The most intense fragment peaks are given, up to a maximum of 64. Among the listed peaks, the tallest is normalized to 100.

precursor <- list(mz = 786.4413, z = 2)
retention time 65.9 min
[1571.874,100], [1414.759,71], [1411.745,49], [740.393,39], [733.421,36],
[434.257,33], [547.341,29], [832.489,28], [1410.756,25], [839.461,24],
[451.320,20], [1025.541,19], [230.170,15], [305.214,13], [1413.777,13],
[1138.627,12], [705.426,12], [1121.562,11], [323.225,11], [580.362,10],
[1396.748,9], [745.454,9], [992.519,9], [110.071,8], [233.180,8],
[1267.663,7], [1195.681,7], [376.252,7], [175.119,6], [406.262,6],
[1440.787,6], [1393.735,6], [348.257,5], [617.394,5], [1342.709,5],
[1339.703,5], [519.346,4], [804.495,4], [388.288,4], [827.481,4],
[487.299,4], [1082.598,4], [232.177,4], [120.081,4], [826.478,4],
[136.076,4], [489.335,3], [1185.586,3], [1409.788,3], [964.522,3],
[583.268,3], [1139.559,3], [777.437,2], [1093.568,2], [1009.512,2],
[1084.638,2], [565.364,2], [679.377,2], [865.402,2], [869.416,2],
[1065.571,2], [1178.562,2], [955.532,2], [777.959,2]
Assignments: cleaved tag at 305.214; a1 at 406.262; b1 at 434.257; y1 at 451.320; a2 at 519.346; b2 at 547.341; y2 at 580.362; a3 at 705.426; b3 at 733.421; y3 at 740.393; p-H2O++ at 777.437; a4 at 804.495; b4 at 832.489; y4 at 839.461; a5 at 964.522; b5 at 992.519; y5 at 1025.541; a6 at 1093.568; b6 at 1121.562; y6 at 1138.627; p at 1571.874
Ranked matches:
- (tmtpro)-ELWVC(cam)EK(tmtpro) 0.50
- (tmtpro)-EIWVC(cam)EK(tmtpro) 0.50
These differ only by I and L, which have the same mass.
Precursor neutral mass: 1570.868 Da

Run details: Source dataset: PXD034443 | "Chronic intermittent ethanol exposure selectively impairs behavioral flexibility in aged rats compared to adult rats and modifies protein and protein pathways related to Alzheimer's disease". The material is from Rattus norvegicus. The sample: material: hippocampus; time: aged (70 weeks old at start); tmt mix: ethanol gavage and water gavage rats; fraction: 4. Protein digestion was performed with trypsin. Acquisition instrument: Q Exactive HF.